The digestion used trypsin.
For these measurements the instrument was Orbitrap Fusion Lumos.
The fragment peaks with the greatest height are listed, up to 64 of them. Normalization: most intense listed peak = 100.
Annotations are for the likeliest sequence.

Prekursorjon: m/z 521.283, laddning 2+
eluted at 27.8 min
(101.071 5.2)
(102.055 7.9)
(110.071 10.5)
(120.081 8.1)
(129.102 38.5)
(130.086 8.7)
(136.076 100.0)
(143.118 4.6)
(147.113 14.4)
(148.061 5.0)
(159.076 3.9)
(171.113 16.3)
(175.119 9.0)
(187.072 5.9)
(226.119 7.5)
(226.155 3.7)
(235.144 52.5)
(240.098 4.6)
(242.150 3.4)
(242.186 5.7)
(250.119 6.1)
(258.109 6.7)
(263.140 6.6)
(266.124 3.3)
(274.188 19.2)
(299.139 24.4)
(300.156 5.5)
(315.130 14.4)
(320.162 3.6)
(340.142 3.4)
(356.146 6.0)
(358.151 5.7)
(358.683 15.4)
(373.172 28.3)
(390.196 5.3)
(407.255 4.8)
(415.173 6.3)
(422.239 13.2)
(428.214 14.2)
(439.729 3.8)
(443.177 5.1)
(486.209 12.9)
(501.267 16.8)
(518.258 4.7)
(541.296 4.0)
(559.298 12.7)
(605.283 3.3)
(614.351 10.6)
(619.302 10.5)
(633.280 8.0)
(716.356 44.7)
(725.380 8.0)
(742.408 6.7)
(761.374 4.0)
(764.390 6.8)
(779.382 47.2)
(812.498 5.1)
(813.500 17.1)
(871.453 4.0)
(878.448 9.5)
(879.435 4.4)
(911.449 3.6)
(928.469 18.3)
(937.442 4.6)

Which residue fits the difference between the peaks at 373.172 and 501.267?
That is a gap of 128.095, so it matches lysine (K) (residue mass 128.095).

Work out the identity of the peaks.
148.061  y1
373.172  y3
501.267  y4
614.351  y5
742.408  y6
871.453  y7
928.469  y8
171.113  b2
300.156  b3
428.214  b4
541.296  b5
258.109  y2-18
356.146  y3-17
725.380  y6-17
911.449  y8-17
143.118  a2
315.130  GEQ internal
101.071  Q immonium
102.055  E immonium

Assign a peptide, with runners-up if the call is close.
{"LGEQLKPQE": "very high"}

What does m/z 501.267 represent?
The ion y4 gives the peak at m/z 501.267; it corresponds to the last 4 residues (KPQE), charge 1+.

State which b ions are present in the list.
b2, b3, b4 and b5.

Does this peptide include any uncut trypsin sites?
None.

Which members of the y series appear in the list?
y1, y3, y4, y5, y6, y7 and y8.